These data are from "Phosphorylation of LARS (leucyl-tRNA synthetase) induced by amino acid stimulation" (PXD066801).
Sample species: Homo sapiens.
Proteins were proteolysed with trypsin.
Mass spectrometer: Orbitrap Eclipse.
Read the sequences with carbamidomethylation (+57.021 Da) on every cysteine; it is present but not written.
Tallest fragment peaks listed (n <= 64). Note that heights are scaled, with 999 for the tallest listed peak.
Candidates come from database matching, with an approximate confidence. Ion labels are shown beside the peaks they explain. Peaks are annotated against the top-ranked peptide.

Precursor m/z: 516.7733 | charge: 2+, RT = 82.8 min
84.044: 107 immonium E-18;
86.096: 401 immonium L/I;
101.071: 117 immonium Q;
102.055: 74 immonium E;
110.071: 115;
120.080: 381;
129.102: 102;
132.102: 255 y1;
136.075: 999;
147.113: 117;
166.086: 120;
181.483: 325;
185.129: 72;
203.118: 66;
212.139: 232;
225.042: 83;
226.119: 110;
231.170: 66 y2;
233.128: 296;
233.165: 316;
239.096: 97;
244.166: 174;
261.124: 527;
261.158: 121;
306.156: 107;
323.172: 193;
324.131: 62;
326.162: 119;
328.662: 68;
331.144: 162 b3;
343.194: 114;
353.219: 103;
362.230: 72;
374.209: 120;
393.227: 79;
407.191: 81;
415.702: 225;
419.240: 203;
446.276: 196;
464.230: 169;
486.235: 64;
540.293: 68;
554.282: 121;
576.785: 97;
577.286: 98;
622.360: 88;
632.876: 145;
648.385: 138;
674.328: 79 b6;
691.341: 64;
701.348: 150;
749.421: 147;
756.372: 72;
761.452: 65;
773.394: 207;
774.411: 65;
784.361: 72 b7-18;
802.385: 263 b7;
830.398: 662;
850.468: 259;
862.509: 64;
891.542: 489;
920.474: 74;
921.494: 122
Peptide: VACITEQVL
Confidence: 0.50
Runners-up: none in contention
Precursor neutral mass: 1031.532 Da